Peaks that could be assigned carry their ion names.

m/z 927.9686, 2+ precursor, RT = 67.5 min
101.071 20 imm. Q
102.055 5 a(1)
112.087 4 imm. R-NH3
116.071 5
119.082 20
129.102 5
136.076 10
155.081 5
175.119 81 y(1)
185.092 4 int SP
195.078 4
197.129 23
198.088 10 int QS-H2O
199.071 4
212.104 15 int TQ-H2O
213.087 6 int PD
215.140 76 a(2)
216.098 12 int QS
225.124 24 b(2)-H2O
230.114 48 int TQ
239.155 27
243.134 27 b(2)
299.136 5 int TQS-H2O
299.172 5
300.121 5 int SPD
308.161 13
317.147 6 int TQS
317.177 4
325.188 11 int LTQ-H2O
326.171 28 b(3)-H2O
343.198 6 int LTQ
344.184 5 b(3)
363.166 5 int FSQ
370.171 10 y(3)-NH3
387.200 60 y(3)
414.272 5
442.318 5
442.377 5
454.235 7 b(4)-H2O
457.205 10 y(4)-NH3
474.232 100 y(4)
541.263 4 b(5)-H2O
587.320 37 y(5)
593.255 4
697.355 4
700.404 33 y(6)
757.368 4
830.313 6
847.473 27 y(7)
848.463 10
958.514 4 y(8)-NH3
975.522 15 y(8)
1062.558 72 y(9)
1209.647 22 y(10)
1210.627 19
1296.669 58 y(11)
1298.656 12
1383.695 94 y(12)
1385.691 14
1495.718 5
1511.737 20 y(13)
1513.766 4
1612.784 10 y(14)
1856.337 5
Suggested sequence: ELTQSSFSQFLLSPDR
Chance of being right: 0.99
Formula: C82H127N21O28
Calculated monoisotopic mass: 1853.9159 Da
Precursor mass error: +3.6 ppm
Cleavages seen: 13 of 15
Protein match: Oligopeptidase F (pepF, A0A0B7GXV6)

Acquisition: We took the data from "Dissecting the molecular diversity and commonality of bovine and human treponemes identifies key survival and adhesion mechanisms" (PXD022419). Recorded for this sample: material: cell pellet. The digesting enzyme was trypsin. Note that the instrument was Q Exactive.